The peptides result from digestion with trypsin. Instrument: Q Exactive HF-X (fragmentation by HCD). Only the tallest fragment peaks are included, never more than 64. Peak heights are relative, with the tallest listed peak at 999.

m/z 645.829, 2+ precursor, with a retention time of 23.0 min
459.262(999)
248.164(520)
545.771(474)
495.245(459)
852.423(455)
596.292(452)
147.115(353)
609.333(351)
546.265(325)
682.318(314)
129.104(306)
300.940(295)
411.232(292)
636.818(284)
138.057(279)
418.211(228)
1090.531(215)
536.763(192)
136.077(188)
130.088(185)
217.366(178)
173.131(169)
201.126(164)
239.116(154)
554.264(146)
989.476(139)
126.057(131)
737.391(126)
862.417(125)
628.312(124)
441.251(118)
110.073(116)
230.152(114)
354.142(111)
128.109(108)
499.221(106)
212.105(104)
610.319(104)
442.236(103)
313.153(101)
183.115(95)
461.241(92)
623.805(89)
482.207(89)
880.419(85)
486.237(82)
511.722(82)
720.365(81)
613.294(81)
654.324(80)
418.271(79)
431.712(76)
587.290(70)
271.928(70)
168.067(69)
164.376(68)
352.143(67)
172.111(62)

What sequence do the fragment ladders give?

Since the precursor at m/z 645.829 has charge 2+, its neutral mass is 1289.643 Da.

y series, read from the C-terminus, beginning at water plus a proton (19.018):
y1 147.115: +128.097 = K
y2 248.164: +101.049 = T
y3 411.232: +163.068 = Y
y5 609.333: +198.101 = a gap that could be P + T
y6 737.391: +128.058 = Q
y7 852.423: +115.032 = D
y8 989.476: +137.053 = H
y9 1090.531: +101.055 = T
Delta mass, final y ion to intact peptide (MH+): 200.12 = a gap that could be L/I + S, or T + V

For the b series, read from the N-terminus and start from a proton (1.007):
b2 201.126: +200.119 = a gap that could be L/I + S, or T + V
b(n) 554.264: +353.138 = a gap that this step does not resolve
b(n) 682.318: +128.054 = Q
b(n) 880.419: +198.101 = a gap that could be P + T
End of the b ladder to MH+ - H2O: 392.22 = a gap that this step does not resolve

From these steps alone: [gap 200.119]THDQ[gap 198.101]YTK.

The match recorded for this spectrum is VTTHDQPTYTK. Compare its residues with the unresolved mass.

VT accounts for the 200.119 gap (calc. 200.116).
PT accounts for the 198.101 gap (calc. 198.100).
Calculated mass 1289.625 Da; observed 1289.643 Da.

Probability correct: 0.99
Interpreted peaks:
147.115	y1
248.164	y2
411.232	y3
609.333	y5
737.391	y6
852.423	y7
989.476	y8
495.245	y8²⁺
1090.531	y9
545.771	y9²⁺
596.292	y10²⁺
201.126	b2
554.264	b5
682.318	b6
880.419	b8
129.104	y1-H2O
130.088	y1-NH3
230.152	y2-H2O
720.365	y6-NH3
486.237	y8-H2O²⁺
536.763	y9-H2O²⁺
587.290	y10-H2O²⁺
183.115	b2-H2O
862.417	b8-H2O
431.712	b8-H2O²⁺
173.131	a2
654.324	a6
636.818	parent-H2O²⁺
239.116	int(TH)
482.207	int(THDQ)
110.073	imm(H)
136.077	imm(Y)